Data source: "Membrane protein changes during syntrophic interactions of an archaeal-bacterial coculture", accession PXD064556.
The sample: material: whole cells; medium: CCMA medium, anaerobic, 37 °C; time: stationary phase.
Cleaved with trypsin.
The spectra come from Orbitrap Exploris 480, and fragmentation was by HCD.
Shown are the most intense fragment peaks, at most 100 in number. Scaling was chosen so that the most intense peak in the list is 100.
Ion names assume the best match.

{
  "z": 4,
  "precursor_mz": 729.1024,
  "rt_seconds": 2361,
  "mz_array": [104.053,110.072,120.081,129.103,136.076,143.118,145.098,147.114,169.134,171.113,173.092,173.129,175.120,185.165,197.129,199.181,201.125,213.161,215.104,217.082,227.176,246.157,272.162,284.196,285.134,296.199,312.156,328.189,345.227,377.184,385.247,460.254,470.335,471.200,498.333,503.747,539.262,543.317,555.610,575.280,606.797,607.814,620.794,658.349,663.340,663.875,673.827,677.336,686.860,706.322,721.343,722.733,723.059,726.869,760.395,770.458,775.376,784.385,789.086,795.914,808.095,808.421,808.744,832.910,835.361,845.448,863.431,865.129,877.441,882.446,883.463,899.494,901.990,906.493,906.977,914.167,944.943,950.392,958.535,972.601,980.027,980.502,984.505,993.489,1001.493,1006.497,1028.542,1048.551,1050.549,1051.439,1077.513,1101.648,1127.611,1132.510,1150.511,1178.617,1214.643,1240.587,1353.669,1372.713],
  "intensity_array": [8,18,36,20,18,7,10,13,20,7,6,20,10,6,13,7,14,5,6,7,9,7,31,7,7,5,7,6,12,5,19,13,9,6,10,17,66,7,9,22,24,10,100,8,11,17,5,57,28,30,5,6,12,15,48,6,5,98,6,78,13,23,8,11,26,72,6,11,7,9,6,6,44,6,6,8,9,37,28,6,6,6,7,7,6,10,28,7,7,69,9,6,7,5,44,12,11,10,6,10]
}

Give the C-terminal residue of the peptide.
Arginine (R)

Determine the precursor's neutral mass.
With 1.00728 as the proton mass, (m/z − 1.00728) × 4 = 2912.380 Da.

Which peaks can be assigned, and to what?
y_1 at 175.120 | y_2 at 246.157 | y_3 at 345.227 | y_4 at 460.254 | y_5 at 575.280 | y_6 at 706.322 | y_7 at 835.361 | y_8 at 950.392 | y_9 at 1051.439 | y_10 at 1150.511 | y_12++ at 673.827 | b_2 at 285.134 | b_4 at 471.200 | b_6 at 721.343 | b_8 at 877.441 | b_9++ at 503.747 | b_10 at 1077.513 | b_10++ at 539.262 | b_11 at 1240.587 | b_11++ at 620.794 | b_12 at 1353.669 | b_12++ at 677.336 | b_13++ at 726.869 | b_14++ at 784.385 | b_15++ at 832.910 | b_15+++ at 555.610 | b_16++ at 882.446 | y_10-H2O at 1132.510 | b_14-H2O++ at 775.376 | int. VA-CO at 143.118 | int. PV-CO at 169.134 | int. VA at 171.113 | int. VT-CO at 173.129 | int. IV-CO at 185.165 | int. PV at 197.129 | int. VT at 201.125 | int. IV at 213.161 | int. VD at 215.104 | int. TD at 217.082 | int. PVV at 296.199 | int. VDP at 312.156 | int. IVD at 328.189 | immonium M at 104.053 | immonium H at 110.072 | immonium F at 120.081 | immonium Y at 136.076

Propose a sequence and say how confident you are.
HFADLHGVEAYIVDPVVTDEMDDVAR (prob. 99%)
Probable co-eluting peptide: TGILLVAFGTSVEEARPALDK, 3+, precursor 729.74. Ions: y_1 at 147.114 | b_3 at 272.162 | b_4 at 385.247 | b_5 at 498.333 | y_5 at 543.317 | y_7 at 770.458 | y_8 at 899.494 | y_9 at 1028.542 | y_10 at 1127.611 | y_11 at 1214.643 | y_13 at 1372.713